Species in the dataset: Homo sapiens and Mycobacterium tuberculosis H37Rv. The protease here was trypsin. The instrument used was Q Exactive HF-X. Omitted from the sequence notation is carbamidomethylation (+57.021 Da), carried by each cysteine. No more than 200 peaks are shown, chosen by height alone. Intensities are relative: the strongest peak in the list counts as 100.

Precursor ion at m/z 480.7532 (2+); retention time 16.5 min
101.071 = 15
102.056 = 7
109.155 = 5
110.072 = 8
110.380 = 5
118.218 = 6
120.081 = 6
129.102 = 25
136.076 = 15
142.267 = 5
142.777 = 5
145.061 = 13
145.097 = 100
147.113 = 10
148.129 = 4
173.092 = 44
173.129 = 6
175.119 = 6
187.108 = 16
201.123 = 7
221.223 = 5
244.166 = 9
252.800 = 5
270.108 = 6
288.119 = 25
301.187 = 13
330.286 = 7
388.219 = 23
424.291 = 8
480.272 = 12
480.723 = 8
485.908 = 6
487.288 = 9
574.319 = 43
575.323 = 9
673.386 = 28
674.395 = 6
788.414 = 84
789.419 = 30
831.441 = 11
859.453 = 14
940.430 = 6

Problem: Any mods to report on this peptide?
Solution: No.

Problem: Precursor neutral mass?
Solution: The neutral mass is 959.492 Da, from (m/z − 1.00728) × 2.

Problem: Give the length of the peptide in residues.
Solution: Length: 10 residues.

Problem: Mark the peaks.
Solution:
145.097 a2
788.414 y8
173.092 b2
574.319 y6
789.419 y8 iso1
673.386 y7
129.102 y1-H2O
288.119 b3
388.219 y4
187.108 internal-VS
859.453 y9
301.187 y3
145.061 internal-SG
147.113 y1
575.323 y6 iso1
487.288 y5
244.166 y2
270.108 b3-H2O
674.395 y7 iso1

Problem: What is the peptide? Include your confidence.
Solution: TADVSVSGPK
Estimated probability: 99%

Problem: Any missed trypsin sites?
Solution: None were missed.